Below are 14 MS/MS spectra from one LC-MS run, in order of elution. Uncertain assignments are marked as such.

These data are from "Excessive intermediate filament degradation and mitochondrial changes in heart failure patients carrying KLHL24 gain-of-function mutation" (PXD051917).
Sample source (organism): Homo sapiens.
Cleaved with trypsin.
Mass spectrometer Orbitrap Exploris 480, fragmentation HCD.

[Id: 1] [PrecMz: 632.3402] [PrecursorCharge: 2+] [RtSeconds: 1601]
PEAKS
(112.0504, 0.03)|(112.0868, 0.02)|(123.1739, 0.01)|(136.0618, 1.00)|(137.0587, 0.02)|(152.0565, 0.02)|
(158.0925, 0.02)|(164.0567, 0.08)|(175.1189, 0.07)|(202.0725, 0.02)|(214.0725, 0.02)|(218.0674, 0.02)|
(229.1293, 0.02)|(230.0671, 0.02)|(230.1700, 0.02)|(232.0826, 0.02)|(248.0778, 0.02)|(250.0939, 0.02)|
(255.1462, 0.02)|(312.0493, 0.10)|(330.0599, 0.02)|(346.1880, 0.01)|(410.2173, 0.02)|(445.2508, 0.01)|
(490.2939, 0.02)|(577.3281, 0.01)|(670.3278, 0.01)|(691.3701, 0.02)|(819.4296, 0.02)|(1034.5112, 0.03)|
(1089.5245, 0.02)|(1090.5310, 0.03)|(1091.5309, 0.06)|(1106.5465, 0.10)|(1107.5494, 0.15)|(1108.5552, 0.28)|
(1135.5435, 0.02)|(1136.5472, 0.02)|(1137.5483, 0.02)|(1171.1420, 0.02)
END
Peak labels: 112.0868: imm. R-NH3 | 158.0925: y1-NH3 | 175.1189: y1 | 229.1293: y2-NH3 | 445.2508: y4 | 490.2939: b2 | 577.3281: b3 | 670.3278: y6-NH3 | 691.3701: b4 | 819.4296: b5
Peptide candidates: {"(tmtpro)-GQSNQAQAR": 0.90}
Mods: a TMTpro tag on the N-terminus; Monoisotopic mass: 1262.6652 Da; Bond coverage: 5 of 8; Taxon: Homo sapiens

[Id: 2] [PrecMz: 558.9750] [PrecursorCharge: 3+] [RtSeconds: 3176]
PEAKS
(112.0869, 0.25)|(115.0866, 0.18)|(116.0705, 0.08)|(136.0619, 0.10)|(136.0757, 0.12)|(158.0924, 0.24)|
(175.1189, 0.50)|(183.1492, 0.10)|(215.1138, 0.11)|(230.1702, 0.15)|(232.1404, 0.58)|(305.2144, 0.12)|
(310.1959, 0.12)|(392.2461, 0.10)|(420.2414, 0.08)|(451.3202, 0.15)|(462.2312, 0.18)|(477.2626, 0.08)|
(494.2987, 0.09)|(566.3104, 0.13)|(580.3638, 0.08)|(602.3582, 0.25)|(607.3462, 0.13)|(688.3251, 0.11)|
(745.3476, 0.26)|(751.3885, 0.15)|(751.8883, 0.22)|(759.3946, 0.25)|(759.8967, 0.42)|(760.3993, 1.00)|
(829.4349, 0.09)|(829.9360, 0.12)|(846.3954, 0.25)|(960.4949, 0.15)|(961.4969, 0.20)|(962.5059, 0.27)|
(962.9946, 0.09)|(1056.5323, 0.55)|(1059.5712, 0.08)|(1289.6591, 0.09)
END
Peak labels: 112.0869: imm. R-NH3 | 158.0924: y1-NH3 | 175.1189: y1 | 215.1138: y2-NH3 | 232.1404: y2 | 305.2144: whole tag | 310.1959: b3^2+ | 392.2461: b1 | 462.2312: y4 | 494.2987: b7^2+ | 602.3582: b3-NH3 | 607.3462: b9^2+ | 688.3251: y6 | 745.3476: y7 | 846.3954: y8 | 1056.5323: y10
Peptide candidates: {"(tmtpro)-SARPLTGPETEGR": 0.99}
Mods: a TMTpro tag on the N-terminus; Monoisotopic mass: 1673.9021 Da; Bond coverage: 8 of 12; Taxon: Homo sapiens

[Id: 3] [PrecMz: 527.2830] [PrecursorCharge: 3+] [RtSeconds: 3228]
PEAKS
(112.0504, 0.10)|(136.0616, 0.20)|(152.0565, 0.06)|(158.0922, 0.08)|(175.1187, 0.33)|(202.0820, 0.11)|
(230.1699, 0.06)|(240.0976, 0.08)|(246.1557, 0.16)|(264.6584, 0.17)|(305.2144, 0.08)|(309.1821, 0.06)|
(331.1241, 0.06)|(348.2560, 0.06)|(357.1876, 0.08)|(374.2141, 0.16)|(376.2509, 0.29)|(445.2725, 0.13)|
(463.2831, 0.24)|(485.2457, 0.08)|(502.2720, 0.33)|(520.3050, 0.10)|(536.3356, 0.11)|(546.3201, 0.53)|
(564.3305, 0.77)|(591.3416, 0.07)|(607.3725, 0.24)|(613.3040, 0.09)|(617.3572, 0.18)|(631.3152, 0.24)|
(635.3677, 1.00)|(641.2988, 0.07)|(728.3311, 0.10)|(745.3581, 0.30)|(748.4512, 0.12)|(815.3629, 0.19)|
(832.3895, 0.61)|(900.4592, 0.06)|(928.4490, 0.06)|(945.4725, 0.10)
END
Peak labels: 158.0922: y1-NH3 | 175.1187: y1 | 202.0820: int(SN) | 246.1557: y2 | 305.2144: whole tag | 331.1241: int(SNE) | 348.2560: a1 | 357.1876: y3-NH3 | 374.2141: y3 | 376.2509: b1 | 445.2725: b2-H2O | 463.2831: b2 | 485.2457: y4-NH3 | 502.2720: y4 | 536.3356: a3 | 546.3201: b3-H2O | 564.3305: b3 | 607.3725: a4 | 613.3040: y5-H2O | 617.3572: b4-H2O | 631.3152: y5 | 635.3677: b4 | 728.3311: y6-NH3 | 745.3581: y6 | 748.4512: b5 | 815.3629: y7-NH3 | 832.3895: y7 | 928.4490: y8-NH3 | 945.4725: y8
Peptide candidates: {"(tmtpro)-ASTALSNEQQAR": 0.99}
Mods: a TMTpro tag on the N-terminus; Monoisotopic mass: 1578.8286 Da; Bond coverage: 11 of 11; Taxon: Homo sapiens

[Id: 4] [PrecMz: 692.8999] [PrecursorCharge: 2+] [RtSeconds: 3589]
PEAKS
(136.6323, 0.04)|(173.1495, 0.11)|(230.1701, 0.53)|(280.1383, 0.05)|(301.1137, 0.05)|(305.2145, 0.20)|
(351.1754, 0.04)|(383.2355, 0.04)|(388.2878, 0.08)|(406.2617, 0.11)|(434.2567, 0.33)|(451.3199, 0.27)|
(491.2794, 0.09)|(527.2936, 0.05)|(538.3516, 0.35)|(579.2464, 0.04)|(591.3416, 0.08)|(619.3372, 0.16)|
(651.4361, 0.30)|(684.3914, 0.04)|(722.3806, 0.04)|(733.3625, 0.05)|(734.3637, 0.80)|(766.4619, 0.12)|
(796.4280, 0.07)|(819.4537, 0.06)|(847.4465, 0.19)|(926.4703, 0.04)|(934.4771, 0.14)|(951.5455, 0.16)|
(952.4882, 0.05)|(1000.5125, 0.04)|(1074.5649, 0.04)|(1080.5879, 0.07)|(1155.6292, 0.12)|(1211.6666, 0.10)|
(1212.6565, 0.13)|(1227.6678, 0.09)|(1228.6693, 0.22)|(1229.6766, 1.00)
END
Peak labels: 301.1137: int(GQD) | 305.2145: whole tag | 406.2617: a1 | 434.2567: b1 | 451.3199: y1 | 491.2794: b2 | 538.3516: y2 | 591.3416: a3 | 619.3372: b3 | 651.4361: y3 | 684.3914: prec-NH3^2+ | 734.3637: b4 | 766.4619: y4 | 819.4537: a5 | 847.4465: b5 | 934.4771: b6 | 951.5455: y6
Peptide candidates: {"(tmtpro)-EGQDISK(tmtpro)": 0.99}
Mods: a TMTpro tag on the N-terminus and a TMTpro tag on K7; Monoisotopic mass: 1383.7855 Da; Bond coverage: 6 of 6; Taxon: Homo sapiens

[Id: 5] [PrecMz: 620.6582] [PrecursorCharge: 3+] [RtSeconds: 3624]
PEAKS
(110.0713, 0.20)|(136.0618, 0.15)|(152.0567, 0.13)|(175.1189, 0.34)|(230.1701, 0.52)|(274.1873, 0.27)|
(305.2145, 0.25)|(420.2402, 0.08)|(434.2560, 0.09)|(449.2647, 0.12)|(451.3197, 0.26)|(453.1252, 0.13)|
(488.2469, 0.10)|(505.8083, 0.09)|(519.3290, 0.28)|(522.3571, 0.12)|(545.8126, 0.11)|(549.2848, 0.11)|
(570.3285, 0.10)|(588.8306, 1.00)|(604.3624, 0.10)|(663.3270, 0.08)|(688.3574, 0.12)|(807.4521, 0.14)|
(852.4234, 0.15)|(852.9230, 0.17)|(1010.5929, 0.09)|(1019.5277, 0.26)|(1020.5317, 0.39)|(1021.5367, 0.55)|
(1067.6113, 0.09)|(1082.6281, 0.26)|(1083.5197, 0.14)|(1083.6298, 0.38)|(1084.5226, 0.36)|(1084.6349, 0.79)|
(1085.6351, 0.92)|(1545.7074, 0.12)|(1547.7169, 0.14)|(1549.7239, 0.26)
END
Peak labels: 305.2145: whole tag | 420.2402: b1 | 451.3197: y1 | 522.3571: y2 | 688.3574: b3-NH3
Peptide candidates: {"(tmtpro)-DREMQMNEAK(tmtpro)": 0.90}
Mods: a TMTpro tag on the N-terminus and a TMTpro tag on K10; Monoisotopic mass: 1858.9526 Da; Bond coverage: 3 of 9; Taxon: Homo sapiens

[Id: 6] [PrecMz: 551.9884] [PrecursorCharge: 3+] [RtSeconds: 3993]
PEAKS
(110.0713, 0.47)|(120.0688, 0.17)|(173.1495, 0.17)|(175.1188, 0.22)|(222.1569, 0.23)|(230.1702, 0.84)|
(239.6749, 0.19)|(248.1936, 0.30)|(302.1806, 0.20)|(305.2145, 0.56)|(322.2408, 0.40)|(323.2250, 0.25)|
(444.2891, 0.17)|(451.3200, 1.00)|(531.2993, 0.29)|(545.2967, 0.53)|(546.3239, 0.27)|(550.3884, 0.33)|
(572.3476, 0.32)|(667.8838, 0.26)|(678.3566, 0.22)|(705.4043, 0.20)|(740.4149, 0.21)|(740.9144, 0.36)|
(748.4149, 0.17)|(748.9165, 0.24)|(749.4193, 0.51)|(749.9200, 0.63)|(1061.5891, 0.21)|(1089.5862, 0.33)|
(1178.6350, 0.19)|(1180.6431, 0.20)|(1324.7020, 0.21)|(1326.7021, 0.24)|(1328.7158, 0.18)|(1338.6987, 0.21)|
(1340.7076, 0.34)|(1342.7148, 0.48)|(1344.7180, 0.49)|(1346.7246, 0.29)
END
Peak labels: 305.2145: whole tag | 451.3200: y1 | 545.2967: b6^2+ | 572.3476: b2-NH3 | 1061.5891: a6 | 1089.5862: b6
Peptide candidates: {"(tmtpro)-RQLEEENK(tmtpro)": 0.75}

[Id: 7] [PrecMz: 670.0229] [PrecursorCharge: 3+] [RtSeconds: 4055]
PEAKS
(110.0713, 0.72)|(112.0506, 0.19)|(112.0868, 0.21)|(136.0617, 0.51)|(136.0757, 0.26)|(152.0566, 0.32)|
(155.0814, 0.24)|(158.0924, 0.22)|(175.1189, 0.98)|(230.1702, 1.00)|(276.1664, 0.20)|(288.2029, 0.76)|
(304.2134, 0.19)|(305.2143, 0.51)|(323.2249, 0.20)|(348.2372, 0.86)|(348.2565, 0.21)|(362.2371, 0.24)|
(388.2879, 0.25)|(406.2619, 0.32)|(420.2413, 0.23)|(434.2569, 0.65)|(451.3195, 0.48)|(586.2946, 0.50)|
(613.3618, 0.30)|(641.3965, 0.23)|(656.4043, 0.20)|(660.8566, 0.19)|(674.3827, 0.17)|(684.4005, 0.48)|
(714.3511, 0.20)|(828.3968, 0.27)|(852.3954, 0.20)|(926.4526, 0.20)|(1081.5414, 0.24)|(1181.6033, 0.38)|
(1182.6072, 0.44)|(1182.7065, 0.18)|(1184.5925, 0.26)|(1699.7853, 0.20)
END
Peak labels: 112.0868: imm. R-NH3 | 158.0924: y1-NH3 | 175.1189: y1 | 305.2143: whole tag | 362.2371: b1 | 586.2946: y6 | 613.3618: b4 | 656.4043: a5 | 684.4005: b5 | 714.3511: y8 | 828.3968: y9 | 1081.5414: y12
Peptide candidates: {"(tmtpro)-GPPGAVGSPGVNGAPGEAGR": 0.90}
Mods: a TMTpro tag on the N-terminus; Monoisotopic mass: 2007.0458 Da; Bond coverage: 8 of 19; Taxon: Homo sapiens

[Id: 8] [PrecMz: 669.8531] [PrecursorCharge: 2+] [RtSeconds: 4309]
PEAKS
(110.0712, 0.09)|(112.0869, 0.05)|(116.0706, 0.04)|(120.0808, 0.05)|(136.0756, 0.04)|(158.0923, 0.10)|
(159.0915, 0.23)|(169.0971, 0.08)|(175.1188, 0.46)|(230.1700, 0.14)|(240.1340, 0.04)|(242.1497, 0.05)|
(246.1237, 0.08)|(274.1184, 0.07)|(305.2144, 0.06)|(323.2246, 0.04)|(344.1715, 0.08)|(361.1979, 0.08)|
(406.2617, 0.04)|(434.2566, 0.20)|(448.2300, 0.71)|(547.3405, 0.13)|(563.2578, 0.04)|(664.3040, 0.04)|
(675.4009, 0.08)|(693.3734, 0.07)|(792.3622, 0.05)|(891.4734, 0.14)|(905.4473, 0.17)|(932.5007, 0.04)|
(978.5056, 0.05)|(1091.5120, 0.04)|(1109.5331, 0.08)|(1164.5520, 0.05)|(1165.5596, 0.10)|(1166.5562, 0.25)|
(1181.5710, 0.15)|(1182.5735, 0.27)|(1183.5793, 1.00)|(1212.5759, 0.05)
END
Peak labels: 112.0869: imm. R-NH3 | 158.0923: y1-NH3 | 159.0915: imm. W | 175.1188: y1 | 242.1497: int(IQ) | 246.1237: int(SW-CO) | 274.1184: int(SW) | 305.2144: whole tag | 344.1715: y2-NH3 | 361.1979: y2 | 406.2617: a1 | 434.2566: b1 | 448.2300: y3 | 547.3405: b2 | 563.2578: y4 | 664.3040: y5 | 675.4009: b3 | 792.3622: y6 | 891.4734: b5 | 905.4473: y7 | 978.5056: b6
Peptide candidates: {"(tmtpro)-EIQTDSWR": 0.99}
Mods: a TMTpro tag on the N-terminus; Monoisotopic mass: 1337.6900 Da; Bond coverage: 7 of 7; Taxon: Homo sapiens

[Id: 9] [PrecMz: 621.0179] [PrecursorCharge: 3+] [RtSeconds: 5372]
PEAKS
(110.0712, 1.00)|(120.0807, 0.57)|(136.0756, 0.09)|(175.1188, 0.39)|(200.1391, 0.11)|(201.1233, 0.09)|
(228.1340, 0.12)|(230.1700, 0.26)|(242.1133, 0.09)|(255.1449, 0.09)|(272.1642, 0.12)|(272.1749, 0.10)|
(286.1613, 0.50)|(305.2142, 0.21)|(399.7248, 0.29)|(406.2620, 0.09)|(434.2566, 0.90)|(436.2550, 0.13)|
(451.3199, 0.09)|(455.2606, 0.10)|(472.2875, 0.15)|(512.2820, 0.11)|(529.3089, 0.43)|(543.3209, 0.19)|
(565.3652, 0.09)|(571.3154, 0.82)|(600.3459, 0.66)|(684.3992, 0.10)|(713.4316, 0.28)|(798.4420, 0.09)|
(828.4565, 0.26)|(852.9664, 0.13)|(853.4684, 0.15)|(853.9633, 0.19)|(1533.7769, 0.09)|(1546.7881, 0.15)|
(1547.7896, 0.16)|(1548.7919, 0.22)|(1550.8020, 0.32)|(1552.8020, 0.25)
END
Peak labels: 120.0807: imm. F | 175.1188: y1 | 255.1449: y2-NH3 | 272.1749: y2 | 305.2142: whole tag | 436.2550: b1
Peptide candidates: {"(tmtpro)-MANFQNFK(tmtpro)PR": 0.90}
Mods: a TMTpro tag on the N-terminus and a TMTpro tag on K8; Monoisotopic mass: 1860.0326 Da; Bond coverage: 3 of 9; Taxon: Homo sapiens

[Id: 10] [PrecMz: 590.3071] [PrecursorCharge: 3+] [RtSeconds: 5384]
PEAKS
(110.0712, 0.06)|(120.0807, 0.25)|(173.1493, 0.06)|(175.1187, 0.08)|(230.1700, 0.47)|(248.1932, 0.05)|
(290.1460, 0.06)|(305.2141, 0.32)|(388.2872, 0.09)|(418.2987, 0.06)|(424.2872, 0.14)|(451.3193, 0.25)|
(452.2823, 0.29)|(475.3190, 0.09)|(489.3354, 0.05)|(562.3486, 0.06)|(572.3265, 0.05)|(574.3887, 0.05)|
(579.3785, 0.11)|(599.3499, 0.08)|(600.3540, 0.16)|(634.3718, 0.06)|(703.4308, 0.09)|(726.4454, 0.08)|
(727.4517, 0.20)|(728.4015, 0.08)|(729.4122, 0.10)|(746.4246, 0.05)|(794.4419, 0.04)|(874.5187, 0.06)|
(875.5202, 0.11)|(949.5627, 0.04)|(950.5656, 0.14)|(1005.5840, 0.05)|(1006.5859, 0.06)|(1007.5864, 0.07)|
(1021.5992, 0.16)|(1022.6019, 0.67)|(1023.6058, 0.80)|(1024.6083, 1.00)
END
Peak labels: 175.1187: y1 | 305.2141: whole tag | 418.2987: b1 | 634.3718: b3
Peptide candidates: {"(tmtpro)-ISEISM(ox)EVAEQGR": 0.90}
Mods: a TMTpro tag on the N-terminus and oxidation on M6; Monoisotopic mass: 1767.8998 Da; Bond coverage: 3 of 12; Taxon: Homo sapiens

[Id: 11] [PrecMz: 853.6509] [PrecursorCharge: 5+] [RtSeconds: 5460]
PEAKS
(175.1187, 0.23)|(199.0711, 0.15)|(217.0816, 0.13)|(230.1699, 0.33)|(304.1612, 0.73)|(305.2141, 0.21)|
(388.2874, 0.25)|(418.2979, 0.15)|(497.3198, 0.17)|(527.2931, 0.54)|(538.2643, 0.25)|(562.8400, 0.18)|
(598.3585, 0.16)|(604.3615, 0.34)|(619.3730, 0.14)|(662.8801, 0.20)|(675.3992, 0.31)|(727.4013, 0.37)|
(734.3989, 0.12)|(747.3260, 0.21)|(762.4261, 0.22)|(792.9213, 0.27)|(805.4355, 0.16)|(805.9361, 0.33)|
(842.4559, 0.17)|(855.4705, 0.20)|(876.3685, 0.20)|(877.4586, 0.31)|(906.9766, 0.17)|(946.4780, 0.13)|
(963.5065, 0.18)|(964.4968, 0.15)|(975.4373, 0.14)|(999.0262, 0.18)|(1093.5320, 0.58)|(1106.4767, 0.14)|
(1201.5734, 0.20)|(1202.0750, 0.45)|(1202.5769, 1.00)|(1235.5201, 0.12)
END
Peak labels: 175.1187: y1 | 305.2141: whole tag | 418.2979: b1 | 527.2931: y5 | 604.3615: b3 | 619.3730: int(ADK(tmtpro)) | 675.3992: b4 | 734.3989: int(DADK(tmtpro)) | 762.4261: b5 | 805.9361: y13^2+ | 855.4705: y14^2+ | 877.4586: b6 | 946.4780: b7-H2O | 963.5065: y16^2+ | 964.4968: b7 | 999.0262: y17^2+ | 1093.5320: b8
Peptide candidates: {"(tmtpro)-LGEASDSELADADK(tmtpro)ASVASEVSTTSSTSK(tmtpro)PPTGR": 0.90}
Mods: a TMTpro tag on the N-terminus, a TMTpro tag on K14 and a TMTpro tag on K29; Monoisotopic mass: 4263.2176 Da; Bond coverage: 13 of 33; Taxon: Homo sapiens

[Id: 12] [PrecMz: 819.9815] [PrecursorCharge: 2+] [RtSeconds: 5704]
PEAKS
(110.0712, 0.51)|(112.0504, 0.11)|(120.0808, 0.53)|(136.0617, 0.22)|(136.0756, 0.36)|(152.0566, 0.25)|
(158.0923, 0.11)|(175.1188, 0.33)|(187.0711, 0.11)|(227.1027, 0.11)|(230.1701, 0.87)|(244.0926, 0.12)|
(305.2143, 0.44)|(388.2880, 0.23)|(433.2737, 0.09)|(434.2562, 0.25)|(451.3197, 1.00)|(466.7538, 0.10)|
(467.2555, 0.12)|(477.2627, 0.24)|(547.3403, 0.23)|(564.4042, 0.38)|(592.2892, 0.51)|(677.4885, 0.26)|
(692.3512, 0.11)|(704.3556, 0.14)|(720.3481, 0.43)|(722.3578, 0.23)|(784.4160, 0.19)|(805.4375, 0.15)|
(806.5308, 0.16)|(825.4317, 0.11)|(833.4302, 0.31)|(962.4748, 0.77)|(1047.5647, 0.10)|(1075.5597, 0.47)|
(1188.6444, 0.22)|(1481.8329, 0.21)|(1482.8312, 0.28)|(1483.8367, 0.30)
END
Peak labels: 244.0926: int(DQ) | 305.2143: whole tag | 451.3197: y1 | 477.2627: b2 | 564.4042: y2 | 592.2892: b3 | 677.4885: y3 | 692.3512: a4 | 720.3481: b4 | 805.4375: a5 | 806.5308: y4 | 833.4302: b5 | 962.4748: b6 | 1047.5647: a7 | 1075.5597: b7 | 1188.6444: b8
Peptide candidates: {"(tmtpro)-GDDQLELIK(tmtpro)": 0.99}
Mods: a TMTpro tag on the N-terminus and a TMTpro tag on K9; Monoisotopic mass: 1637.9485 Da; Bond coverage: 7 of 8

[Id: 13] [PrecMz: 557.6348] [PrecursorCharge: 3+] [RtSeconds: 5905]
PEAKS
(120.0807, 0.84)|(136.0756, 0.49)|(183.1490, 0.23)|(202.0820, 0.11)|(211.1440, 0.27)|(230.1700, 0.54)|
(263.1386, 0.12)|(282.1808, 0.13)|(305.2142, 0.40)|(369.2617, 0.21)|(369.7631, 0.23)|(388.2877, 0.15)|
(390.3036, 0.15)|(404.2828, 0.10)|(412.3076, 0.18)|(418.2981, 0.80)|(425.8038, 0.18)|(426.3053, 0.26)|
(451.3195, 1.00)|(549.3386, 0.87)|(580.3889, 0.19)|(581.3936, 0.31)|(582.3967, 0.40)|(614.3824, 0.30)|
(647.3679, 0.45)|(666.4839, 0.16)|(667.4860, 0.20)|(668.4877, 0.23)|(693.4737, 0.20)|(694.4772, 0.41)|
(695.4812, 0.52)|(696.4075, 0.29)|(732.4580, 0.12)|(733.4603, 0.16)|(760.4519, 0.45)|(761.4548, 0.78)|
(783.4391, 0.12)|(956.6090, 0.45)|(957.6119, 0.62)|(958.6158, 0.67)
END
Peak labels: 120.0807: imm. F | 136.0756: imm. Y | 305.2142: whole tag | 390.3036: a1 | 418.2981: b1 | 451.3195: y1 | 549.3386: b2 | 614.3824: y2 | 696.4075: b3 | 783.4391: b4
Peptide candidates: {"(tmtpro)-LMFSNC(cam)YK(tmtpro)": 0.99}
Mods: a TMTpro tag on the N-terminus, carbamidomethylation on C6 and a TMTpro tag on K8; Monoisotopic mass: 1669.8817 Da; Bond coverage: 6 of 7

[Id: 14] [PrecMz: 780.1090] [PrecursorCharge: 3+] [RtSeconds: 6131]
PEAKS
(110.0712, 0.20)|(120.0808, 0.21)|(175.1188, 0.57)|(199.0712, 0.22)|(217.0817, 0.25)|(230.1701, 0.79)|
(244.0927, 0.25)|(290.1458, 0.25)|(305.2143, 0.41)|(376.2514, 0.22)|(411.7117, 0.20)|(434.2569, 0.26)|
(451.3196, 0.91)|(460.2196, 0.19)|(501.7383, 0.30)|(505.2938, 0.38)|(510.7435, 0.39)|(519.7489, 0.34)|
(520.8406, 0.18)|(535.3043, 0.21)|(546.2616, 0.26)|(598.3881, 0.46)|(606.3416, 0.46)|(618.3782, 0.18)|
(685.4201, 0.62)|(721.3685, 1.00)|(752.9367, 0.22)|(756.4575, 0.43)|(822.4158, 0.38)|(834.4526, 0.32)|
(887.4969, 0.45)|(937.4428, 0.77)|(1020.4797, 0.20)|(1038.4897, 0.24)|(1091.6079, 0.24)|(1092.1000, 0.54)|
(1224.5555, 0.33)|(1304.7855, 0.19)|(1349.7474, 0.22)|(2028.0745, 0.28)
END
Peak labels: 175.1188: y1 | 290.1458: y2 | 305.2143: whole tag | 376.2514: b1 | 505.2938: b2 | 618.3782: b3 | 752.9367: y11^2+ | 834.4526: b5 | 1304.7855: y9
Peptide candidates: {"(tmtpro)-AEITDAEGLGLK(tmtpro)LEDR": 0.90}
Mods: a TMTpro tag on the N-terminus and a TMTpro tag on K12; Monoisotopic mass: 2337.3037 Da; Bond coverage: 7 of 15; Taxon: Homo sapiens
Looks chimeric with: (tmtpro)-ETADTDTADQVMASFK(tmtpro), 3+, precursor 780.06. Ions: 451.3196: y1 | 535.3043: b2 | 598.3881: y2 | 606.3416: b3 | 685.4201: y3 | 721.3685: b4 | 756.4575: y4 | 822.4158: b5 | 887.4969: y5 | 937.4428: b6 | 1038.4897: b7 | 1224.5555: b9